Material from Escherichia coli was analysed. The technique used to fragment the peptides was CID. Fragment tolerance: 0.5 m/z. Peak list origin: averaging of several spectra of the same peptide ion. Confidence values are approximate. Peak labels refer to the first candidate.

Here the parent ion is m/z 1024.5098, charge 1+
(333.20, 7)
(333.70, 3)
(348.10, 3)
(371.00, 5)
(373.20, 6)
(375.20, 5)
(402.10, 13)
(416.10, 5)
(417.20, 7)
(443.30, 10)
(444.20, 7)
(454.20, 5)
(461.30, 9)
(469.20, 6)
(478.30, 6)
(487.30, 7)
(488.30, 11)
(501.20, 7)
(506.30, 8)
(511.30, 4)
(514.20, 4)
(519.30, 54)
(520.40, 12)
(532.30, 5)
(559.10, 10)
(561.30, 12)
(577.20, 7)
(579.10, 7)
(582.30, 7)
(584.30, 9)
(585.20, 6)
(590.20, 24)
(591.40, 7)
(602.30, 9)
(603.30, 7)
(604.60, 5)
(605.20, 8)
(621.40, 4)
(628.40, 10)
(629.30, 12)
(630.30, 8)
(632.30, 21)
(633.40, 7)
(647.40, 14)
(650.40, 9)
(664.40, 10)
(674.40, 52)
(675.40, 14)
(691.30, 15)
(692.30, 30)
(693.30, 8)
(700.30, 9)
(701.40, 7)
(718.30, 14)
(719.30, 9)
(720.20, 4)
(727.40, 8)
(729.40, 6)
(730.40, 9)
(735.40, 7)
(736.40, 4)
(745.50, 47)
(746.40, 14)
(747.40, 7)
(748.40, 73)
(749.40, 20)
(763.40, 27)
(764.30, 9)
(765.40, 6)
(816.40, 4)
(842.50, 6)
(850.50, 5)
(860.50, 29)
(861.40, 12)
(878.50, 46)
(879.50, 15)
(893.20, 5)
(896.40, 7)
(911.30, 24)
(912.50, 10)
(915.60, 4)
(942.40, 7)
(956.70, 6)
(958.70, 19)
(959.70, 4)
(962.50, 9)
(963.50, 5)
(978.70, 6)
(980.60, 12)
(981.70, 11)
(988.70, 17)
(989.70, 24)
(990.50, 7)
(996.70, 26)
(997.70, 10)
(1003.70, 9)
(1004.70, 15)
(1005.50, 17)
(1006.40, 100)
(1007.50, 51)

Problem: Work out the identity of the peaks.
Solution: {"y4": 519.30, "y5 +A": 590.20, "y6 +T": 691.30, "y7 +G": 748.40, "b6": 692.30, "b7 +A": 763.40, "b8 +D": 878.50, "b5-18": 488.30, "b6-18": 674.40, "b7-18": 745.50, "prec-18": 1006.40, "y4 13C": 520.40, "b6-18 13C": 675.40, "b6 13C": 693.30, "b7-18 13C": 746.40, "y7 13C": 749.40, "b7 13C": 764.30, "b8 13C": 879.50}

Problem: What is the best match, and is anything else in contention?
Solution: IYGTAWADK - almost certain

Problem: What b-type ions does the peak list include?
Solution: b6, b7 and b8.

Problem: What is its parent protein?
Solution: Threonine--tRNA ligase (thrS, P0A8M3), residues 218 to 226.

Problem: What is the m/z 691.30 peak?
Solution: What appears at m/z 691.30 is y6, namely the last 6 residues (TAWADK), charge 1+.